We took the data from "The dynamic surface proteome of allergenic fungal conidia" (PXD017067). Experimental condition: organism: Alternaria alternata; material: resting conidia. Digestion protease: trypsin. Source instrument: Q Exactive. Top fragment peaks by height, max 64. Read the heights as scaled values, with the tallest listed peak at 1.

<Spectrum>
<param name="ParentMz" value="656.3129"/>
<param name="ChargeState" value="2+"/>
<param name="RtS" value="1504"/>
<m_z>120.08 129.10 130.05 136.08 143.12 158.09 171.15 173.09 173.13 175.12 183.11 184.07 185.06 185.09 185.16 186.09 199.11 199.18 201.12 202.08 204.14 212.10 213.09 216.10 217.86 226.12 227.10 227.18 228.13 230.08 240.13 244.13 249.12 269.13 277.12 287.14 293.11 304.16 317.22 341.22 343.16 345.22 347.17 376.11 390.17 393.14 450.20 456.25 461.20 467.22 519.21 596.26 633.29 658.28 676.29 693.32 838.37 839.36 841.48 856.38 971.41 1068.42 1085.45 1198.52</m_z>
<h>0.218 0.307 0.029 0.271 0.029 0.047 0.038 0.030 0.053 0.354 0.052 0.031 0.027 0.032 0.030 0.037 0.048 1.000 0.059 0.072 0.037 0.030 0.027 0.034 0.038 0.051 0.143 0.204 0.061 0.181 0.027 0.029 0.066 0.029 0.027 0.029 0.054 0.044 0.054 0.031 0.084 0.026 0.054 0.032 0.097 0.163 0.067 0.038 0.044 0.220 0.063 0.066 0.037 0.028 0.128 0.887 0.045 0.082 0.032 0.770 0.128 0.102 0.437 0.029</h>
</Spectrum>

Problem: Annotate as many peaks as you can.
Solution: 175.12 -> y1 +R, 304.16 -> y2 +E, 467.22 -> y3 +Y, 596.26 -> y4 +E, 693.32 -> y5 +P, 347.17 -> y5++, 856.38 -> y6 +Y, 971.41 -> y7 +D, 1085.45 -> y8 +N, 227.18 -> b2 +LI, 341.22 -> b3 +N, 456.25 -> b4 +D, 158.09 -> y1-NH3, 287.14 -> y2-NH3, 450.20 -> y3-NH3, 676.29 -> y5-NH3, 838.37 -> y6-H2O, 839.36 -> y6-NH3, 1068.42 -> y8-NH3, 199.18 -> a2, 199.11 -> int. PE-CO, 202.08 -> int. ND-CO, 227.10 -> int. PE, 228.13 -> int. IN, 230.08 -> int. ND, 293.11 -> int. EY, 343.16 -> int. IND, 390.17 -> int. YPE, 393.14 -> int. NDY, 519.21 -> int. PEYE, 136.08 -> imm Y

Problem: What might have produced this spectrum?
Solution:
1. LINDYPEYER: 99%

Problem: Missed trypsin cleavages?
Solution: Missed cleavages: none.

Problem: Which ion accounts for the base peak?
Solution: The signal at m/z 199.18 corresponds to a2, namely the first 2 residues (LI), charge 1+, minus CO.

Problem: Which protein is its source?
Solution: 60S acidic ribosomal protein P0 (AA0117_g6900, A0A4Q4NG78, Alternaria alternata), residues 66 to 75; it is shared, with other genes numbering 1.

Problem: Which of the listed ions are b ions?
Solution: b2, b3 and b4.